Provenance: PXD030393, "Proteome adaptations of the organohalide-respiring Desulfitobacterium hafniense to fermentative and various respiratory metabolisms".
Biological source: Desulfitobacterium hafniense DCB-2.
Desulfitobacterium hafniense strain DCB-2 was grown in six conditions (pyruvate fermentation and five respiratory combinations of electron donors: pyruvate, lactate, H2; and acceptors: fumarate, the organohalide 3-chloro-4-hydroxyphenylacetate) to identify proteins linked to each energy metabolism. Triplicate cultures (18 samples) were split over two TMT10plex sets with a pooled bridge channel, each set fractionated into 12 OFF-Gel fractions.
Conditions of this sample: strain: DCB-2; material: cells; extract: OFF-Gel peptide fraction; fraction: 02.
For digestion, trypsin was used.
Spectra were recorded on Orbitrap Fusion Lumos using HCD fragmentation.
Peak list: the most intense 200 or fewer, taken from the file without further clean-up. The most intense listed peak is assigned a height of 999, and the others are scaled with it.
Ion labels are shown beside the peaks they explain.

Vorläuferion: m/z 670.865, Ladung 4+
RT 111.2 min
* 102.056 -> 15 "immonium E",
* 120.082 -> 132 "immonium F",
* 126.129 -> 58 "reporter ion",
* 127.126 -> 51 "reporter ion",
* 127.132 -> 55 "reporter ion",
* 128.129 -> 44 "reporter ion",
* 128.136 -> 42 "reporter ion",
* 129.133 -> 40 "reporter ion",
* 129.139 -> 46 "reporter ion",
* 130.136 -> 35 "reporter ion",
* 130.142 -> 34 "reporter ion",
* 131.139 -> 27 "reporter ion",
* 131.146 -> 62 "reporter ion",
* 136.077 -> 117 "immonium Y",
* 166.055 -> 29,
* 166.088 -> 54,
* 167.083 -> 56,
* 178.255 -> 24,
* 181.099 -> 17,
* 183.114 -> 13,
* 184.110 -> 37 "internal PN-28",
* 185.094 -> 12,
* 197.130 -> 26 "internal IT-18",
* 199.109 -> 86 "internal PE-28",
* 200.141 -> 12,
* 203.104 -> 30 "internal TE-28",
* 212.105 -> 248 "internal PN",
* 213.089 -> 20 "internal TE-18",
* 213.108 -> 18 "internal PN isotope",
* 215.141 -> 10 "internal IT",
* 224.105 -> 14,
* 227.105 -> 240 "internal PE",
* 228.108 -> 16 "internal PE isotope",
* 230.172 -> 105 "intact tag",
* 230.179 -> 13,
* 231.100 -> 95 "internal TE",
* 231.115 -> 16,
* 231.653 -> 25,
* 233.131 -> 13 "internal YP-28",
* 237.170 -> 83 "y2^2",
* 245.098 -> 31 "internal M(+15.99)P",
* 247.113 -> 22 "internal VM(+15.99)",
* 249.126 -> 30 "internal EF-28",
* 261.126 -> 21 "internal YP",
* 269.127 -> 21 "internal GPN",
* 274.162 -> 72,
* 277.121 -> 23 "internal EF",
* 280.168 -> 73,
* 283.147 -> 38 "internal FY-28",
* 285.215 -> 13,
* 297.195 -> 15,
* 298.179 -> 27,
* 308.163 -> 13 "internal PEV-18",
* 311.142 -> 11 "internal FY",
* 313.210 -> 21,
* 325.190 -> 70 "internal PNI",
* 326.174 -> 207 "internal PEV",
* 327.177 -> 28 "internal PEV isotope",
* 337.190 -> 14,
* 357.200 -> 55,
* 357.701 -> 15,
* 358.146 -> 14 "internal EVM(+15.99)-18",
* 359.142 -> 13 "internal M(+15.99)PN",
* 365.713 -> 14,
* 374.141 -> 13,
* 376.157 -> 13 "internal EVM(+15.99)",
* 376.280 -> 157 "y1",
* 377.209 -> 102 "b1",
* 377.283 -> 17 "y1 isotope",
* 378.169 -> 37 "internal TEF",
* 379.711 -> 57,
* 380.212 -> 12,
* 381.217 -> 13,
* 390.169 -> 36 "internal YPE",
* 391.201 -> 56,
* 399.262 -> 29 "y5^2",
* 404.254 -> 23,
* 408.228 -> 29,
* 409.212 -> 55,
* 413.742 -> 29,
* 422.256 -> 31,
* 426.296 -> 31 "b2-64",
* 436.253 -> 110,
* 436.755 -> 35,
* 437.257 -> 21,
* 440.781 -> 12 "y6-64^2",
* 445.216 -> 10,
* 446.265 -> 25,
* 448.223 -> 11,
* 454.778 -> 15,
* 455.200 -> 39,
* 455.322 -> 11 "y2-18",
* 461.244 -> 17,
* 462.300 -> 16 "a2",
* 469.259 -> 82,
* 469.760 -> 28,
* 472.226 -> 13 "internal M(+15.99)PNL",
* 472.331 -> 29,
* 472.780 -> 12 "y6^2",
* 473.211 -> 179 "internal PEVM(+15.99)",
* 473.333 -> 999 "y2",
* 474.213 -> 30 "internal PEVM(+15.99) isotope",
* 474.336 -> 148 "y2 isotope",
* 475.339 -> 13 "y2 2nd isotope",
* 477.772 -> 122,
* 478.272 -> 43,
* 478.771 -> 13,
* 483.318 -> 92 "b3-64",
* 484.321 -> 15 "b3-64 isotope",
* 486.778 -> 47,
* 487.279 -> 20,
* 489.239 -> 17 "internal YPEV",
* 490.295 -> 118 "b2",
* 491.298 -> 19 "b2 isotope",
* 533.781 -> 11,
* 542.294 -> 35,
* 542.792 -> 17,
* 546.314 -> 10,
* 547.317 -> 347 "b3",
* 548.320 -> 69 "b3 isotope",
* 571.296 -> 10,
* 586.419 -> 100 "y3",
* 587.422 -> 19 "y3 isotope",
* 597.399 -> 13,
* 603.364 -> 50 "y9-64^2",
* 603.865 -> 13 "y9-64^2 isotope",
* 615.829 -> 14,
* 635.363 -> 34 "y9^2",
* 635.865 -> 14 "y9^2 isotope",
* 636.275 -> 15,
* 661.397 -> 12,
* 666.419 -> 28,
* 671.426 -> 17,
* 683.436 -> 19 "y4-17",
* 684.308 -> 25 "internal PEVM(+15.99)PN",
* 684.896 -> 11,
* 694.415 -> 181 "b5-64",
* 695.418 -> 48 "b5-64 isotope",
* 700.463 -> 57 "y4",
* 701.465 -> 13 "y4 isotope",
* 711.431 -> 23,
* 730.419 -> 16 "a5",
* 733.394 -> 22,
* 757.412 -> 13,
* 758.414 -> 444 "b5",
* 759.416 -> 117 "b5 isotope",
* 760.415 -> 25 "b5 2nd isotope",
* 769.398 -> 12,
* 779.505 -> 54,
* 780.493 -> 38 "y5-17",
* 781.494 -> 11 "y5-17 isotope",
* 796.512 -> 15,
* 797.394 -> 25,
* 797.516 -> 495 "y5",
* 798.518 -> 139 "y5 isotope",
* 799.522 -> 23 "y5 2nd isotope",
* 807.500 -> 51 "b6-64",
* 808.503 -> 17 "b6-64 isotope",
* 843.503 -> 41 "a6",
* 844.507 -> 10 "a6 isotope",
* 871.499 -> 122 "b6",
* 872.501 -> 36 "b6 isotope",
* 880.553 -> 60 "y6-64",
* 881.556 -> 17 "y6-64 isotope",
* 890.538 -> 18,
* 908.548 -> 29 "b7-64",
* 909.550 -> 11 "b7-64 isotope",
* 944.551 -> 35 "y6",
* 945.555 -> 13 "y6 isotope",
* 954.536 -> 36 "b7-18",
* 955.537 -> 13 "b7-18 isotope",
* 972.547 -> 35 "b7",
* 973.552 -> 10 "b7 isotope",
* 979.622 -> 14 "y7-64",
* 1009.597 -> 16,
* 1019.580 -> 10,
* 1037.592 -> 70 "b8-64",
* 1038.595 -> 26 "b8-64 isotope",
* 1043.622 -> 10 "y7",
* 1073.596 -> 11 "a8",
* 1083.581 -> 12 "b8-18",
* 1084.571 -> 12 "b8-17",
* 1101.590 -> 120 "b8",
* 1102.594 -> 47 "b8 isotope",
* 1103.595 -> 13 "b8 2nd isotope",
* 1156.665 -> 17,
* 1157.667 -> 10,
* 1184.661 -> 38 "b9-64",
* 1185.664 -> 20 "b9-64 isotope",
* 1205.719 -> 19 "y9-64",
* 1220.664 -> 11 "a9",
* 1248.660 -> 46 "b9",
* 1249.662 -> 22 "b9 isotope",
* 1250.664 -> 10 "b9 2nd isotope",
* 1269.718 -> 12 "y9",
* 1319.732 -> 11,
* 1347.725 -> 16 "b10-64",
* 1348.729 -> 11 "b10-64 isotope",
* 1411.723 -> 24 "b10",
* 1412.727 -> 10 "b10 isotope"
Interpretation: (+229.16)-M(+15.99)LGPNITEFYPEVM(+15.99)PNLPK(+229.16) (very high, 99%)
Mods: a TMT 6/10/11-plex tag on the N-terminus, oxidation on M1, oxidation on M14 and a TMT 6/10/11-plex tag on K19 | Formula: C117[13C]8H196N24[15N]2O34S2 | Monoisotopic mass: 2679.4058 Da | Matched intensity: 79% | Bond coverage: 16 of 18 | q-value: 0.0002 | Protein: 4Fe-4S ferredoxin iron-sulfur binding domain protein (Dhaf_3746, B8FRK2) | Residues: 17-35 | Order not fixed by the main ion series: P4-N5, P11-E12